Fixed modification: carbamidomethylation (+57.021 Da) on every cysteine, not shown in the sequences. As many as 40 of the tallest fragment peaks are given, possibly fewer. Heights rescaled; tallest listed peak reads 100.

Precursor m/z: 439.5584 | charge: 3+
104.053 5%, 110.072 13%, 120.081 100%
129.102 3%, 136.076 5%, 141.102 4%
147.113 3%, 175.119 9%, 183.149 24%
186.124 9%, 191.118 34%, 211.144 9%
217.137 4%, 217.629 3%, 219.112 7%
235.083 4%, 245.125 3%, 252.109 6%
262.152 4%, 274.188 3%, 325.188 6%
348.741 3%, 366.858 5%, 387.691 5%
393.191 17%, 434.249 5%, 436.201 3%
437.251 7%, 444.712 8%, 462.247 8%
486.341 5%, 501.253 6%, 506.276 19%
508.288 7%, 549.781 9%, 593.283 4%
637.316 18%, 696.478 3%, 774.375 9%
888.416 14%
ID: FAPINHMIMSR
Conf.: 99%
Also possible: n/a
Explained intensity: 83%
Fragment matches:
175.119	y1
262.152	y2
393.191	y3
506.276	y4
637.316	y5
774.375	y6
387.691	y6(2+)
888.416	y7
444.712	y7(2+)
501.253	y8(2+)
549.781	y9(2+)
366.858	y9(3+)
219.112	b2
245.125	y2-17
436.201	y7-17(2+)
191.118	a2
183.149	int(PI-28)
211.144	int(PI)
252.109	int(NH)
325.188	int(PIN)
462.247	int(PINH)
593.283	int(PINHM)
104.053	Imm-M
110.072	Imm-H
120.081	Imm-F

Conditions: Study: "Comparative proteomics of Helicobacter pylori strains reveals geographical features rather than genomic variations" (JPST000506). The sample: organism: Helicobacter pylori. Digestion: trypsin.